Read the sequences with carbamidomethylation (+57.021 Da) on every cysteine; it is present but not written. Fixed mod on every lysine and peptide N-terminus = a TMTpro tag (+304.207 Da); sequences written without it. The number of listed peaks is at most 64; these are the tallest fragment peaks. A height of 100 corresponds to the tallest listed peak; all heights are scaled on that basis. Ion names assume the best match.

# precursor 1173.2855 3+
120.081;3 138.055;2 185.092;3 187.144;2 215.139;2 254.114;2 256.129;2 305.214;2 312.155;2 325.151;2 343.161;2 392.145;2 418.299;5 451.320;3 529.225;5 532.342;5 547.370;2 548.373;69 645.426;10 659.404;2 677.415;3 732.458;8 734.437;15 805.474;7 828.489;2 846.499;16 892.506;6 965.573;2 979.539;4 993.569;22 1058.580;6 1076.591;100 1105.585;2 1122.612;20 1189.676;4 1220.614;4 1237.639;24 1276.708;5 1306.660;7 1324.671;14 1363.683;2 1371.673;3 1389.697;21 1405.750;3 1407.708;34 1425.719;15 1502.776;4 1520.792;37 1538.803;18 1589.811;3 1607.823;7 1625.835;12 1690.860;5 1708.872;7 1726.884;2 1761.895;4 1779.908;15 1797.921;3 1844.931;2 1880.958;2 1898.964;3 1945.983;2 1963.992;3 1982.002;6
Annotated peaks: y1 +K at 451.32, y2 +P at 548.37, y3 +E at 677.42, y4 +G at 734.44, y5 +A at 805.47, y6 +S at 892.51, y7 +S at 979.54, y8 +P at 1076.59, y9 +I at 1189.68, y10 +S at 1276.71, y11 +E at 1405.75, b1 +L at 418.30, b2 +N at 532.34, b3 +L at 645.43, b4 +S at 732.46, b5 +N at 846.50, b6 +F at 993.57, b7 +E at 1122.61, b8 +D at 1237.64, b9 +S at 1324.67, b10 +T at 1425.72, b11 +L at 1538.80, b12 +S at 1625.84, b13 +T at 1726.88, b14 +A at 1797.92, b15 +T at 1898.96, y3-H2O at 659.40, y8-H2O at 1058.58, b5-H2O at 828.49, b7-NH3 at 1105.59, b8-NH3 at 1220.61, b9-H2O at 1306.66, b10-H2O at 1407.71, b11-H2O at 1520.79, b12-H2O at 1607.82, b13-H2O at 1708.87, b14-H2O at 1779.91, b15-H2O at 1880.96, b16-H2O at 1982.00, a6 at 965.57, int. PS at 185.09, int. TL-CO at 187.14, int. TL at 215.14, int. PSSA at 343.16, int. FED at 392.15, int. PSSAGE at 529.23, F immonium at 120.08, whole tag at 305.21
Interpretation: LNLSNFEDSTLSTATTLESIPSSAGEPK
Probability correct: 0.99
Competing matches: none
PTMs: only the fixed ones
Monoisotopic mass: 3516.8332 Da
Intensity explained: 90%
Backbone bonds with an ion: 26 of 27
Neutral mass: 3516.835 Da
Residues whose order the peaks leave open: T16-L17

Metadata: Sample organism: Rattus norvegicus. Recorded for this sample: material: hippocampus; time: aged (70 weeks old at start); tmt mix: ethanol gavage and water gavage rats; fraction: 1. The peptides result from digestion with trypsin. Recorded on Q Exactive HF.